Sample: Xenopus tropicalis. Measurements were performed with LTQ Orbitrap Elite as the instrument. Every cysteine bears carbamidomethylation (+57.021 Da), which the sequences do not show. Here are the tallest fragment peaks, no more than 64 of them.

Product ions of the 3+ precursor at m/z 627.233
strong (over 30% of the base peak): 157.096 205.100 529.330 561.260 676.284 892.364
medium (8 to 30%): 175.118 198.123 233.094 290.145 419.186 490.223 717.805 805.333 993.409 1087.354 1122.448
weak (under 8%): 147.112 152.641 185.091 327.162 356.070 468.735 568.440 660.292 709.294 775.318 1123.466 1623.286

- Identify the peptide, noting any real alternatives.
  1) TMDDS(+79.97)KETSEDAAEDR (almost certain, 98%)

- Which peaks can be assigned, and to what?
  y1 +R (175.118), y2 +D (290.145), y3 +E (419.186), y4 +A (490.223), y5 +A (561.260), y6 +D (676.284), y7 +E (805.333), y8 +S (892.364), y9 +T (993.409), y10 +E (1122.448), b2 +TM (233.094), y12-H3PO4++ (660.292), y13-H3PO4++ (717.805), y14-H3PO4++ (775.318), a2 (205.100), y10 isotope (1123.466)

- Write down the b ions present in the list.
  b2.

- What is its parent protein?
  Maternal DNA replication licensing factor mcm6 (mmcm6, Q28CM3), residues 794 to 809.